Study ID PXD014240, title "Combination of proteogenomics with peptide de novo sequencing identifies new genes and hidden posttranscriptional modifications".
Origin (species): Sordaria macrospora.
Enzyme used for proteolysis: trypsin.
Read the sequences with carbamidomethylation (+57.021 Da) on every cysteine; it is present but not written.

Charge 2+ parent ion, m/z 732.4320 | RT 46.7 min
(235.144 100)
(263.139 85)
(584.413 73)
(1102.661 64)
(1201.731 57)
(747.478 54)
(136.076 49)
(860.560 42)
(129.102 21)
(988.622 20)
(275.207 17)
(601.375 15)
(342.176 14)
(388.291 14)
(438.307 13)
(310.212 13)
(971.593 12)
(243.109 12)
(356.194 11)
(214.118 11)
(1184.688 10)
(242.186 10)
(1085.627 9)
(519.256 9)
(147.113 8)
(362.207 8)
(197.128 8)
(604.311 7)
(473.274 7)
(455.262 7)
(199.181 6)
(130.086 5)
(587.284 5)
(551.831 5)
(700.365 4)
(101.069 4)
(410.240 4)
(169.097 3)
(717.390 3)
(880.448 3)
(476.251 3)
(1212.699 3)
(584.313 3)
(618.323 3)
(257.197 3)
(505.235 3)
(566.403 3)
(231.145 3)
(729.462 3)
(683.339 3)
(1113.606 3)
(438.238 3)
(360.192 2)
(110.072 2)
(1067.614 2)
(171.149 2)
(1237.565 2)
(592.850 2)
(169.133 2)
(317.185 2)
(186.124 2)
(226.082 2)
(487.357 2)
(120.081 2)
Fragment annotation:
147.113  y1 +K
275.207  y2 +K
388.291  y3 +L
487.357  y4 +V
584.413  y5 +P
747.478  y6 +Y
860.560  y7 +L
988.622  y8 +Q
1102.661  y9 +N
551.831  y9^2+
1201.731  y10 +V
601.375  y10^2+
263.139  b2 +YV
362.207  b3 +V
476.251  b4 +N
604.311  b5 +Q
717.390  b6 +L
880.448  b7 +Y
129.102  y1-18
130.086  y1-17
257.197  y2-18
971.593  y8-17
1085.627  y9-17
592.850  y10-17^2+
587.284  b5-17
700.365  b6-17
235.144  a2
169.133  internal-PV-28
186.124  internal-VN-28
197.128  internal-PV
214.118  internal-VN
242.186  internal-LK
243.109  internal-NQ
310.212  internal-PVL
342.176  internal-VNQ
356.194  internal-NQL
360.192  internal-YPV
438.307  internal-PVLK
455.262  internal-VNQL
473.274  internal-LYPV
519.256  internal-NQLY
101.069  immonium Q
136.076  immonium Y
Best hit: YVVNQLYPVLKK, very high, 99%
Modified residues: none | Chemical formula: C71H114N16O17 | Mass error: -3.6 ppm | Bonds covered: 10 of 11 | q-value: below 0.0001 | From protein: Uncharacterized protein (SMACR_03183, A0A8S8ZYU0) | Residues whose order the peaks leave open: Y1-V2